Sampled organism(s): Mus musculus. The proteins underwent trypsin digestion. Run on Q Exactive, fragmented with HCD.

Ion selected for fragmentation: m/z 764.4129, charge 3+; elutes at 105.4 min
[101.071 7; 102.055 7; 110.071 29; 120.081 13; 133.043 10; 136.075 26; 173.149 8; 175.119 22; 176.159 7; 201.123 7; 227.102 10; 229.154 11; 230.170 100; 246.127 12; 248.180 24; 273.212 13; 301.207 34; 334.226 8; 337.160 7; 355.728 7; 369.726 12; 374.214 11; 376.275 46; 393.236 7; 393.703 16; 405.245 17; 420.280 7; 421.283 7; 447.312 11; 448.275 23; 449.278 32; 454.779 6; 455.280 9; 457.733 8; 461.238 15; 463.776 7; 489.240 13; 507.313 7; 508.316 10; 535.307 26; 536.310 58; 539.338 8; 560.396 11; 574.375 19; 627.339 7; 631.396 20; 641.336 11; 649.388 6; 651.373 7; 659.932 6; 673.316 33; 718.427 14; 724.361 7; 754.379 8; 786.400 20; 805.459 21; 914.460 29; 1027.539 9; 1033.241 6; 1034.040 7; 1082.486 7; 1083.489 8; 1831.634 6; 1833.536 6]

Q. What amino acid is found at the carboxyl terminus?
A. K (lysine).

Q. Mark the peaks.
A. 376.275 [y1 +K(tmt)], 574.375 [y3 +PT], 631.396 [y4 +G], 718.427 [y5 +S], 805.459 [y6 +S], 301.207 [b1 +(tmt)-A], 461.238 [b2 +C(cam)], 673.316 [b4 +PD], 786.400 [b5 +L], 914.460 [b6 +Q], 1027.539 [b7 +L], 273.212 [a1], 101.071 [imm(Q)], 133.043 [imm(C(cam))], 230.170 [whole tag]

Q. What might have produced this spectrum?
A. (tmt)-AC(cam)PDLQLSATSISSGPTK(tmt), 99%